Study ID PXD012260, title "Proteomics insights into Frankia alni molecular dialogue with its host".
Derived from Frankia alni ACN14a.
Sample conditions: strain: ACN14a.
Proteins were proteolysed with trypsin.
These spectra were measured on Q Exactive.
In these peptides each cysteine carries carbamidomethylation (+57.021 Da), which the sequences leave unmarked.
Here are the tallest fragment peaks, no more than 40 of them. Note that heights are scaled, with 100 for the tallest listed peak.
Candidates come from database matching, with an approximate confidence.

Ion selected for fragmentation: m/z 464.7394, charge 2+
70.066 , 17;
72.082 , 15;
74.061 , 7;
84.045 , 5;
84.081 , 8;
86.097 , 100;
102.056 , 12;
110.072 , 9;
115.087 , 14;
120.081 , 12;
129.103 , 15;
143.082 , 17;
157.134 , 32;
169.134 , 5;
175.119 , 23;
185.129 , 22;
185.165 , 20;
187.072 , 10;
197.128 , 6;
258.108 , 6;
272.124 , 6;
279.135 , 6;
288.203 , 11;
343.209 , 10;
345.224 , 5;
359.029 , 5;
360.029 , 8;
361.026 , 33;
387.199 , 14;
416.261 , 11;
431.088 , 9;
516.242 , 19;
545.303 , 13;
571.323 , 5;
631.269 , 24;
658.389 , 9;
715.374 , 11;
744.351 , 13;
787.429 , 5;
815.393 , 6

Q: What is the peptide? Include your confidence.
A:
1) LAIDEPDR, 0.99

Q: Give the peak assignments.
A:
- P immonium, 70.066
- E-H2O immonium, 84.045
- L/I immonium, 86.097
- E immonium, 102.056
- a2, 157.134
- y1, 175.119
- b2, 185.129
- y3, 387.199
- y4, 516.242
- y5, 631.269
- y6, 744.351
- y7, 815.393

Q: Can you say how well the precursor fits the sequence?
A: Calculated m/z: 464.7404; error: -2.1 ppm.

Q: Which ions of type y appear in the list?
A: y1, y3, y4, y5, y6 and y7.

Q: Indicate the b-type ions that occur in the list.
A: b2.